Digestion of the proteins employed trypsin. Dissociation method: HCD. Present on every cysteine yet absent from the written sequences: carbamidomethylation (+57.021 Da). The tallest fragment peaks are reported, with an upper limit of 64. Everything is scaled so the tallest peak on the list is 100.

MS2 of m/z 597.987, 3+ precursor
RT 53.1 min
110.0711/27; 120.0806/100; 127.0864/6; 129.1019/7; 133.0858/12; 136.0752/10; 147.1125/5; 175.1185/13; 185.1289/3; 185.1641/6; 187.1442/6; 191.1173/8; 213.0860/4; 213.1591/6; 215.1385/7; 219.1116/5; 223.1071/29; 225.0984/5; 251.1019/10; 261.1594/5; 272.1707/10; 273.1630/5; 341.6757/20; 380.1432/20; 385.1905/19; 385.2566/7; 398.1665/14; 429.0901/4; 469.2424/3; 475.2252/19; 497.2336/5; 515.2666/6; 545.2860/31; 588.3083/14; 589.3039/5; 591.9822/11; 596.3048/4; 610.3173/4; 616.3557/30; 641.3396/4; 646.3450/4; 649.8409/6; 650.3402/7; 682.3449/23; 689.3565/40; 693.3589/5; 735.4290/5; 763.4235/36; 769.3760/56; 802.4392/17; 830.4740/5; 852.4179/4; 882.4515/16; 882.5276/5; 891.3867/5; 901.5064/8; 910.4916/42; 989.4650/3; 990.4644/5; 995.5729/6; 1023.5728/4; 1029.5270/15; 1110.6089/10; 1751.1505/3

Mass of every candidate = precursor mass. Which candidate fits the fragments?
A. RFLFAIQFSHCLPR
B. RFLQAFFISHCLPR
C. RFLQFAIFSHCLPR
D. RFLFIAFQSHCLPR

Option B. b and y ions with a match: 10 for A, 17 for B, 14 for C and 10 for D.

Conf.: 99%
Assigned peaks:
- imm(H), 110.0711
- imm(F), 120.0806
- y1, 175.1185
- int. AF-CO, 191.1173
- int. AF, 219.1116
- int. SH, 225.0984
- int. FL, 261.1594
- y2, 272.1707
- b4 2+, 273.1630
- y5 2+, 341.6757
- y6 2+, 385.1905
- y3, 385.2566
- y8 2+, 515.2666
- y4, 545.2860
- p-H2O 3+, 591.9822
- b5, 616.3557
- y5, 682.3449
- a6, 735.4290
- b6, 763.4235
- y6, 769.3760
- y7, 882.4515
- b7, 910.4916
- b8, 1023.5728
- y8, 1029.5270
- b9, 1110.6089